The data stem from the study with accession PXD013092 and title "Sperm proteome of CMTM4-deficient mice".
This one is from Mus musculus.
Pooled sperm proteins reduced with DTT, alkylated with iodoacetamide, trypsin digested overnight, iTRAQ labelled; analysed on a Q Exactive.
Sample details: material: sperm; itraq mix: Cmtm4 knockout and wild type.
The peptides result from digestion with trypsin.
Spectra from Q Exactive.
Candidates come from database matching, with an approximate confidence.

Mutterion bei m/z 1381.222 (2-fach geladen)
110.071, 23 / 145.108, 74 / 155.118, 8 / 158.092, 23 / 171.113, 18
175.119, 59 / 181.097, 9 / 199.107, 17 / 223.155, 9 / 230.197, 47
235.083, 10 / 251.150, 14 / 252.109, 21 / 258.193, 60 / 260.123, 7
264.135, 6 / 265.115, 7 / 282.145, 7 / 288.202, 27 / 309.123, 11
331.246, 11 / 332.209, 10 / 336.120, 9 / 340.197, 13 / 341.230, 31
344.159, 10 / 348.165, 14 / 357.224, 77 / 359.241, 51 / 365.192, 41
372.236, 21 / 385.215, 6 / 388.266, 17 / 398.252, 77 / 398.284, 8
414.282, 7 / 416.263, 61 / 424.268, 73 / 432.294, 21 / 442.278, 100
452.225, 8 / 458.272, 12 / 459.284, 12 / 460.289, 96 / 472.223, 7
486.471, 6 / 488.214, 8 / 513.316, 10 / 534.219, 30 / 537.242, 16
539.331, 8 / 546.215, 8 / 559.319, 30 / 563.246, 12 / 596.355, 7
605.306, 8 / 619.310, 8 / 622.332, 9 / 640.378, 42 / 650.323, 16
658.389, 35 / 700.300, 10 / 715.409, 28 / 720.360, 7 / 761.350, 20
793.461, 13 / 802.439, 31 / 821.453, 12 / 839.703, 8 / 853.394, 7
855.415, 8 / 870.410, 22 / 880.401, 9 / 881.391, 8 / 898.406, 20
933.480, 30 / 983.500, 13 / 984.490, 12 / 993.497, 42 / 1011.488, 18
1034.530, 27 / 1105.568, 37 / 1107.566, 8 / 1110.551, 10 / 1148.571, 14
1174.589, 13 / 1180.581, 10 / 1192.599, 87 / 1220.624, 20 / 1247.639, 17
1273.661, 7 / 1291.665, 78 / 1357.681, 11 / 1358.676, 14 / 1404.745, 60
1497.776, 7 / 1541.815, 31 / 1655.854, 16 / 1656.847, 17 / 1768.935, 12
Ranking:
  (itraq4)-LTTPTYGDLNHLVSATMSGVTTS(-h2o)LR - 0.75
  (itraq4)-LTTPTYGDLNHLVSATMSGVTT(-h2o)SLR - 0.10
Too few site-determining ions to place the modification firmly.
Source protein: Tubulin beta-6 chain (Tubb6, Q922F4) | Residues: 217-241 | Observed mass: 2760.429 Da
Peak annotations for the leading candidate:
| m/z | ion |
|---|---|
| 175.12 | y1 |
| 288.20 | y2 |
| 357.22 | y3 |
| 458.27 | y4 |
| 559.32 | y5 |
| 715.41 | y7 |
| 802.44 | y8 |
| 933.48 | y9 |
| 1034.53 | y10 |
| 1105.57 | y11 |
| 1192.60 | y12 |
| 1291.67 | y13 |
| 1404.75 | y14 |
| 1541.82 | y15 |
| 1655.85 | y16 |
| 1768.94 | y17 |
| 258.19 | b1 |
| 359.24 | b2 |
| 460.29 | b3 |
| 658.39 | b5 |
| 821.45 | b6 |
| 993.50 | b8 |
| 1220.62 | b10 |
| 1357.68 | b11 |
| 158.09 | y1-NH3 |
| 340.20 | y3-NH3 |
| 1174.59 | y12-H2O |
| 1273.66 | y13-H2O |
| 341.23 | b2-H2O |
| 442.28 | b3-H2O |
| 539.33 | b4-H2O |
| 640.38 | b5-H2O |
| 230.20 | a1 |
| 331.25 | a2 |
| 432.29 | a3 |
| 793.46 | a6 |
| 171.11 | int TP-CO |
| 181.10 | int TP-H2O |
| 199.11 | int TP |
| 223.16 | int HL-CO |
| 251.15 | int HL |
| 252.11 | int NH |
| 260.12 | int SAT |
| 336.12 | int YGD |
| 365.19 | int LNH |
| 534.22 | int PTYGD |
| 110.07 | imm(H) |
| 145.11 | cleaved tag |
| 1358.68 | b11 13C |
| 1656.85 | y16 13C |